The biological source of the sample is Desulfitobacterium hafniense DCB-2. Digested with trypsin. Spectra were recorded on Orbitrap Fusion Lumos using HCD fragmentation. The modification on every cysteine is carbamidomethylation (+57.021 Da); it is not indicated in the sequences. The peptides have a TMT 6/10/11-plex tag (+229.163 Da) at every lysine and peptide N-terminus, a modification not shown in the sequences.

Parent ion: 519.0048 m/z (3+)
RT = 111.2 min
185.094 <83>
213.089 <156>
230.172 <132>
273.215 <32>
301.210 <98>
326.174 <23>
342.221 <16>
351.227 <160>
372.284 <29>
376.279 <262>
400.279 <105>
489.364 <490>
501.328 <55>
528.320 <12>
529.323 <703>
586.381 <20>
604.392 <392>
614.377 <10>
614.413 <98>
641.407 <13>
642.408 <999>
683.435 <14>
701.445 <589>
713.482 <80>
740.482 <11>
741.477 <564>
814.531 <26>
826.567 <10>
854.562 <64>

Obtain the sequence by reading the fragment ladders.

Taking the precursor at m/z 519.0048 with its charge of 3+, we get a neutral mass of 1553.993 Da.

y series from the C-terminal end, starting value H2O + H+ (19.018):
y1 376.279: +357.261 = K(+229.16)
y2 489.364: +113.085 = L/I
y3 604.392: +115.028 = D
y4 701.445: +97.053 = P
y5 814.531: +113.086 = L/I
The last y ion falls 740.47 short of MH+, which corresponds to an unresolved gap

b fragments, read from the N-terminus, starting with one proton (1.007):
b1 301.210: +300.203 = A with the terminal +229.16
b2 400.279: +99.069 = V
b3 529.323: +129.044 = E
b4 642.408: +113.085 = L/I
b5 741.477: +99.069 = V
b6 854.562: +113.085 = L/I

Spectrum assigned to AVELVLPDLK (calc. 1553.980 Da). These steps cannot tell L from I.

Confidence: secure, 99%
What each peak is: int PD-CO at 185.094, int PD at 213.089, cleaved tag at 230.172, a1 at 273.215, b1 at 301.210, int LPD at 326.174, y4-H2O²⁺ at 342.221, y4²⁺ at 351.227, a2 at 372.284, y1 at 376.279, b2 at 400.279, y2 at 489.364, a3 at 501.328, b3 at 529.323, y3-H2O at 586.381, y3 at 604.392, a4 at 614.413, b4 at 642.408, y4-H2O at 683.435, y4 at 701.445, a5 at 713.482, b5 at 741.477, y5 at 814.531, a6 at 826.567, b6 at 854.562